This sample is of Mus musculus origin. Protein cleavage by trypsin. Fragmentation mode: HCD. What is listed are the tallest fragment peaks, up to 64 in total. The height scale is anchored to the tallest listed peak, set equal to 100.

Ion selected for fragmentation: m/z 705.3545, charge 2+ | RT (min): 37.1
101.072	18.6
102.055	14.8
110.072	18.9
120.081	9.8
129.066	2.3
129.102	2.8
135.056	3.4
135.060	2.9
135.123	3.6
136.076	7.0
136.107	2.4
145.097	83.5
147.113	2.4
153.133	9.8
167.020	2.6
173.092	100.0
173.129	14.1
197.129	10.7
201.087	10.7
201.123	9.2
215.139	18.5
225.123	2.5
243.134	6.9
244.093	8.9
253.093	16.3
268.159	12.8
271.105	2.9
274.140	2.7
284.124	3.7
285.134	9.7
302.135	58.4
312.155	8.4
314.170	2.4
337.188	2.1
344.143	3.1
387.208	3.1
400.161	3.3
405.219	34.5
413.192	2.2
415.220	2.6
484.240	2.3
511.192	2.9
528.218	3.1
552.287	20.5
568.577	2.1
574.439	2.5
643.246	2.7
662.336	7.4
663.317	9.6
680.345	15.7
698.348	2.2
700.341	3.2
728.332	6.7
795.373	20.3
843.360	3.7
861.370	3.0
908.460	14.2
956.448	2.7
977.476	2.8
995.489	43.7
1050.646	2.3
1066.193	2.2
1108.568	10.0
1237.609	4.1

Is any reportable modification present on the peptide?
Yes, list a heavy SILAC label on K12.

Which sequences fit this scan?
TAELSLDQFHDK[+6.0201]
Certainty: very high

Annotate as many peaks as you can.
{"y1": 153.133, "y2": 268.159, "y3": 405.219, "y4": 552.287, "y5": 680.345, "y6": 795.373, "y7": 908.460, "y8": 995.489, "y9": 1108.568, "y10": 1237.609, "b2": 173.092, "b3": 302.135, "b4": 415.220, "y1-18": 135.123, "y1-17": 136.107, "y3-18": 387.208, "y5-18": 662.336, "y5-17": 663.317, "y8-18": 977.476, "b3-18": 284.124, "b5-18": 484.240, "a2": 145.097, "a3": 274.140, "internal LS-28": 173.129, "internal AE": 201.087, "internal LS": 201.123, "internal EL-28": 215.139, "internal EL-18": 225.123, "internal EL": 243.134, "internal DQ": 244.093, "internal HD": 253.093, "internal FH": 285.134, "internal AEL": 314.170, "internal FHD": 400.161, "internal QFH": 413.192, "internal DQFH": 528.218, "imm. Q": 101.072, "imm. E": 102.055, "imm. H": 110.072, "imm. F": 120.081}

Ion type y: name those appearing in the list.
y1, y2, y3, y4, y5, y6, y7, y8, y9 and y10.